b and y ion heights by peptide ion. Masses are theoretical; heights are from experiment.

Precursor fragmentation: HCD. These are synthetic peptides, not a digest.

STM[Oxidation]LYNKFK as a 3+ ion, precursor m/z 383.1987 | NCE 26
picco 812.4665: 611 (y6)
picco 699.3824: 998 (y5)
picco 536.3191: 597 (y4)
picco 530.7784: 795 (y8²⁺)
picco 480.2546: 1000 (y7²⁺)
picco 449.2065: 322 (b4)
picco 422.2762: 211 (y3)
picco 406.7369: 311 (y6²⁺)
picco 350.1949: 309 (y5²⁺)
picco 336.1224: 165 (b3)
picco 294.1812: 403 (y2)
picco 189.0870: 413 (b2)
picco 147.1128: 561 (y1)

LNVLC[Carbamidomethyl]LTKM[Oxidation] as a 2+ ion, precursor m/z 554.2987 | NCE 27
picco 994.5060: 103 (y8)
picco 942.5441: 15 (b8)
picco 880.4631: 335 (y7)
picco 814.4492: 29 (b7)
picco 781.3947: 551 (y6)
picco 713.4014: 24 (b6)
picco 668.3106: 591 (y5)
picco 600.3174: 43 (b5)
picco 508.2799: 156 (y4)
picco 497.7567: 18 (y8²⁺)
picco 440.7352: 37 (y7²⁺)
picco 440.2867: 54 (b4)
picco 395.1959: 174 (y3)
picco 391.2010: 29 (y6²⁺)
picco 334.6589: 16 (y5²⁺)
picco 327.2027: 492 (b3)
picco 294.1482: 172 (y2)
picco 228.1343: 1000 (b2)
picco 166.0532: 188 (y1)

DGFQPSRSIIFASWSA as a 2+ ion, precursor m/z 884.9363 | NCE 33
picco 1406.7063: 727 (b13)
picco 1321.6899: 433 (y12)
picco 1319.6743: 573 (b12)
picco 1248.6372: 537 (b11)
picco 1101.5687: 1000 (b10)
picco 988.4847: 573 (b9)
picco 875.4006: 196 (b8)
picco 624.8222: 231 (b11²⁺)
picco 551.2880: 311 (b10²⁺)
picco 494.7460: 190 (b9²⁺)
picco 448.1827: 118 (b4)
picco 363.1663: 306 (y3)
picco 320.1241: 299 (b3)
picco 177.0870: 234 (y2)